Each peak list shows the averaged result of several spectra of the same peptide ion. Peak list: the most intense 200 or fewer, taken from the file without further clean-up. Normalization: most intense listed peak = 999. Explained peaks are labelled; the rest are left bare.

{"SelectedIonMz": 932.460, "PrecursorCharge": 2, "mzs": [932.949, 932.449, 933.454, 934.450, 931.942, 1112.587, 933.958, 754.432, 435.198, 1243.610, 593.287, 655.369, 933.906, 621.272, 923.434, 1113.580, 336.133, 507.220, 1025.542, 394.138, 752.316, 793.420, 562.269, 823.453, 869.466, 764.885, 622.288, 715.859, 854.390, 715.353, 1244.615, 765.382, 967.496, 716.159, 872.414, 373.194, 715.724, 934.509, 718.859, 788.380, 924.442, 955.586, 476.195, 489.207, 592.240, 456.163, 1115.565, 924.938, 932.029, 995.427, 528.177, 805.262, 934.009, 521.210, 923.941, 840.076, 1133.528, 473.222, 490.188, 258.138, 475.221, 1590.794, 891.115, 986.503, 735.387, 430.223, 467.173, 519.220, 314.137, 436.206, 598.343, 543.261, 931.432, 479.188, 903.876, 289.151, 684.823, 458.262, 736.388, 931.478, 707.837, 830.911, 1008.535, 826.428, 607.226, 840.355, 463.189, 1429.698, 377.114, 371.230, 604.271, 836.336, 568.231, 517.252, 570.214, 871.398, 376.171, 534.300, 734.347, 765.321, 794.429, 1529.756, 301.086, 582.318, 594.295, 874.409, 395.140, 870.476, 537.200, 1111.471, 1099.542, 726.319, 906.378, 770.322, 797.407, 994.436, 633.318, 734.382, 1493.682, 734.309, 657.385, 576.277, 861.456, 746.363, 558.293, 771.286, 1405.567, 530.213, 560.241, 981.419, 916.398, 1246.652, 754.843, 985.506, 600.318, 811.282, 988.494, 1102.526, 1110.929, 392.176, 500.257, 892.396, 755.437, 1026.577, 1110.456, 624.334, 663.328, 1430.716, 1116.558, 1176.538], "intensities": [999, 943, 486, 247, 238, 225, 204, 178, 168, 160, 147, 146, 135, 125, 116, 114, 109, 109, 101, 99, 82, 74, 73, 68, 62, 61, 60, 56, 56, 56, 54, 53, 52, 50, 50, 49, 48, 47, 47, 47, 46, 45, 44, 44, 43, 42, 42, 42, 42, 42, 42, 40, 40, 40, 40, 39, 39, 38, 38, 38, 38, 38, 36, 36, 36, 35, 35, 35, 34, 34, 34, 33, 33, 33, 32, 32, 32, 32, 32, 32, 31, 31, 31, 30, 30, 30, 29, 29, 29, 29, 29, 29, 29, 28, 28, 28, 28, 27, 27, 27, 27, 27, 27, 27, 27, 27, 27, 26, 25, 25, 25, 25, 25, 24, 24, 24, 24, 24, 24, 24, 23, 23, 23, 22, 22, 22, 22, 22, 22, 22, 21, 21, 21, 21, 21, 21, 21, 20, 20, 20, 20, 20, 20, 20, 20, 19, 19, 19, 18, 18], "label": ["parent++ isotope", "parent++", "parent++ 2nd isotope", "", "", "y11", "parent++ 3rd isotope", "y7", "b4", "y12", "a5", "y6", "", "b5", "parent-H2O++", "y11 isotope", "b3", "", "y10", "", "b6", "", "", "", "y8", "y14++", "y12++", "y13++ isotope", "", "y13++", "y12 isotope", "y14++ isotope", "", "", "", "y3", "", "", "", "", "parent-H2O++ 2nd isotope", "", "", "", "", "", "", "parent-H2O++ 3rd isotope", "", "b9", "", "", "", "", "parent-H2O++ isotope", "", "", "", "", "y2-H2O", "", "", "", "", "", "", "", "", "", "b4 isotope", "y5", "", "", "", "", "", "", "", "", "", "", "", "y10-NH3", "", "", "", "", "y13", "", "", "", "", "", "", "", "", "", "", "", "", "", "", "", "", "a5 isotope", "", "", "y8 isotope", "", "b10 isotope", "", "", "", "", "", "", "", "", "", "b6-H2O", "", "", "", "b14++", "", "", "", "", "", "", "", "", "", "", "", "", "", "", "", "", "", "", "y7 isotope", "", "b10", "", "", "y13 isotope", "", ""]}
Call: GFMVWMSGVDVGPKPEK
Conf.: 0.99
PTMs: none | Formula: C85H130N20O23S2 | Bond coverage: 10 of 16

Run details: The sample derives from Zea mays. Ion dissociation was performed by CID.